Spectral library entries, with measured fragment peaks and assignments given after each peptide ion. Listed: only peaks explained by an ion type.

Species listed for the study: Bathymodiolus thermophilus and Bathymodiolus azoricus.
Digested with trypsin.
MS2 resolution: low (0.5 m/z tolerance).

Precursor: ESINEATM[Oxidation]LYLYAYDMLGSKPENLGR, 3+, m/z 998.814
• 555.4(164) = b5-H2O
• 556.4(35) = b5-H2O+i
• 626.3(56) = b6-H2O
• 685.4(136) = y6
• 686.5(22) = y6+i
• 776.2(118) = y14²⁺
• 813.7(26) = y7
• 857.6(200) = y15²⁺
• 883.5(147) = y8-NH3 or y23-H2O³⁺
• 889.4(205) = y23³⁺
• 914.2(230) = y16²⁺
• 927.0(183) = y24³⁺
• 957.6(44) = y9
• 1052.1(142) = y18²⁺
• 1125.8(472) = y19²⁺
• 1176.0(431) = y20²⁺
• 1211.9(999) = y21²⁺
• 1276.3(382) = y22²⁺
• 1333.5(361) = y23²⁺
ID confidence: high

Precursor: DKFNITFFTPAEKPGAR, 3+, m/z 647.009
• 226.2(89) = b2-H2O
• 391.2(71) = b3
• 400.3(173) = y4
• 413.5(387) = y8²⁺
• 463.9(43) = y9²⁺
• 505.4(37) = b4
• 528.3(81) = y5
• 609.1(372) = y16³⁺
• 610.8(118) = y11²⁺
• 618.5(101) = b5
• 657.5(46) = y6
• 661.4(193) = y12²⁺
• 717.8(130) = y13²⁺
• 728.5(39) = y7
• 775.1(231) = y14²⁺
• 825.5(299) = y8
• 826.5(97) = y8+i
• 847.6(55) = b15²⁺
• 848.8(999) = y15²⁺
• 926.5(44) = y9
• 1114.5(74) = b9
• 1115.6(47) = b9+i
• 1411.8(35) = b12
ID confidence: high